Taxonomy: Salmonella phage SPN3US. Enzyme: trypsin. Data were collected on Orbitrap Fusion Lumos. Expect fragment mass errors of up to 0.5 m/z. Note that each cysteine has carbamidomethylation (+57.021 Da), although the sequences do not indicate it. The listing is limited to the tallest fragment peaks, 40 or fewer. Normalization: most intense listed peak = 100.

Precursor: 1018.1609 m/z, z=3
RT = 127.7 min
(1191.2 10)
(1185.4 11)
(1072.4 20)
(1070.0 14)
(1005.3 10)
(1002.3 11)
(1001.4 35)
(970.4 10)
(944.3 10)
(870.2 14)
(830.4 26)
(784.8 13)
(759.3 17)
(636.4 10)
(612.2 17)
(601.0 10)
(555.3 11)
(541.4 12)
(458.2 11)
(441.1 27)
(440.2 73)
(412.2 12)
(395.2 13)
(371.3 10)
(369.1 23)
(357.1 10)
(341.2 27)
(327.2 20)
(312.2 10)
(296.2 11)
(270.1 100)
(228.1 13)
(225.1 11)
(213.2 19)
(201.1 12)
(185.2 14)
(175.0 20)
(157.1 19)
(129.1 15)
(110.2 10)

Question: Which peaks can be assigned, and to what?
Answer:
175.0,y1 +R
312.2,y2 +H
369.1,y3 +G
555.3,y5 +DA
612.2,y6 +G
759.3,y7 +F
830.4,y8 +A
944.3,y9 +N
1001.4,y10 +G
1072.4,y11 +A
1185.4,y12 +L
784.8,y15^2 +HDM
870.2,y17^2 +AV
970.4,y19^2 +EA
1005.3,y20^2 +A
1070.0,y21^2 +E
1191.2,y23^2 +LE
270.1,b3 +GVI
129.1,a2
341.2,a4
157.1,b2 or y1-H2O
185.2,y3^2 or b4^2
440.2,y4 or b5
1002.3,y10 iso1

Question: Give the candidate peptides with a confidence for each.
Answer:
1. GVIVAMTLEEAEAAVHDMLAGNAFGDAGHR | 99%

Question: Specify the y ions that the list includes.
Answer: y1, y2, y3, y5, y6, y7, y8, y9, y10, y11, y12, y15, y17, y19, y20, y21 and y23.

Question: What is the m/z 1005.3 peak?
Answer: The peak at m/z 1005.3 is the ion y20^2, which here means the last 20 residues (AEAAVHDMLAGNAFGDAGHR), charge 2+.